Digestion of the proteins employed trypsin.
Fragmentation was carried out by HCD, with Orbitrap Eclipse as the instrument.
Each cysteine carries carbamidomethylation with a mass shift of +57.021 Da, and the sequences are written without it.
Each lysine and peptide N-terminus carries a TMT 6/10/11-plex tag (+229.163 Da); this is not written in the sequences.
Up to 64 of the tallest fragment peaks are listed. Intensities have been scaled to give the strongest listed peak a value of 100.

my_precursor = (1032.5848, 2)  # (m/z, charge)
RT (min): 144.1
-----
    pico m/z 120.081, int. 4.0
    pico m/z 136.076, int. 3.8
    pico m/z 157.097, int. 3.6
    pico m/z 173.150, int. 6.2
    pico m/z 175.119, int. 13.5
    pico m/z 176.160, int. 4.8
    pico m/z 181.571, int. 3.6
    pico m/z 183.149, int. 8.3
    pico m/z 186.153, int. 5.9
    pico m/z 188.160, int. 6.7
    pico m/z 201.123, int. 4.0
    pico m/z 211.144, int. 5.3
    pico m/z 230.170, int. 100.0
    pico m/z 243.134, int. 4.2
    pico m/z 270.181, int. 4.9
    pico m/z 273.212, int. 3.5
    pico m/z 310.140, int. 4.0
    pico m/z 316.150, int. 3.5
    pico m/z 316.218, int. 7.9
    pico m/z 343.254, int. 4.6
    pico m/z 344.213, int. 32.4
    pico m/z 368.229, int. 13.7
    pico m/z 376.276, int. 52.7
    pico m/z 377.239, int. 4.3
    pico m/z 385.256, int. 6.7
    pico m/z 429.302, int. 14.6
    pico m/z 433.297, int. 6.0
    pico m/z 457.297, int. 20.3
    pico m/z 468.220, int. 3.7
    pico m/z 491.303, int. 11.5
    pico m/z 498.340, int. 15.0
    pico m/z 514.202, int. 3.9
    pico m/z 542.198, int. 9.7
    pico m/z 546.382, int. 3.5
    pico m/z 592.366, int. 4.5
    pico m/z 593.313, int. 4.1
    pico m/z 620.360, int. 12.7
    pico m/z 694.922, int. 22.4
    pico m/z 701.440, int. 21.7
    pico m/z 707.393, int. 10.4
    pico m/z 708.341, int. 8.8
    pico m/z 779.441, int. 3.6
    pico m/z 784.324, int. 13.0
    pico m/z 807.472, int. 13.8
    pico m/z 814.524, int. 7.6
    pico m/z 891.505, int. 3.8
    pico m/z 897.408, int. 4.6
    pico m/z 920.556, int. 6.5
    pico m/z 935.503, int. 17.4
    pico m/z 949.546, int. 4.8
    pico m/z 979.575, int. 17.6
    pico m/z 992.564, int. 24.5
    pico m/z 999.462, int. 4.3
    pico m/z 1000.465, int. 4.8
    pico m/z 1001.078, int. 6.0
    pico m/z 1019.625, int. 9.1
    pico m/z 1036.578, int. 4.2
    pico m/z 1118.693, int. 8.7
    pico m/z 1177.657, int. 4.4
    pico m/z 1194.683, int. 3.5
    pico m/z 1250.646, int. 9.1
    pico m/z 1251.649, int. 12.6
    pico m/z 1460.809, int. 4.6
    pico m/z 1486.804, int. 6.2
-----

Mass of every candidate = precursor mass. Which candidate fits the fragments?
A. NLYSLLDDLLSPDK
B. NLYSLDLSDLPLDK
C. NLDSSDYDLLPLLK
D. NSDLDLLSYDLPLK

It's B: NLYSLDLSDLPLDK.

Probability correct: 0.99
Peak labels:
136.076  imm Y
230.170  tag ion
316.150  internal SLD
316.218  a1+
344.213  b1+
376.276  y1+
429.302  a2+
457.297  b2+
491.303  y2+
592.366  a3+
620.360  b3+
701.440  y4+
707.393  b4+
814.524  y5+
935.503  b6+
1250.646  b9+
1251.649  b9+ 13C
Another precursor seems to contribute: FTDDYQLFEELGK, 2+, precursor 1032.04. Ions: y2+ 433.297, y3+ 546.382, b3+ 593.313, b4+ 708.341, b6+ 999.462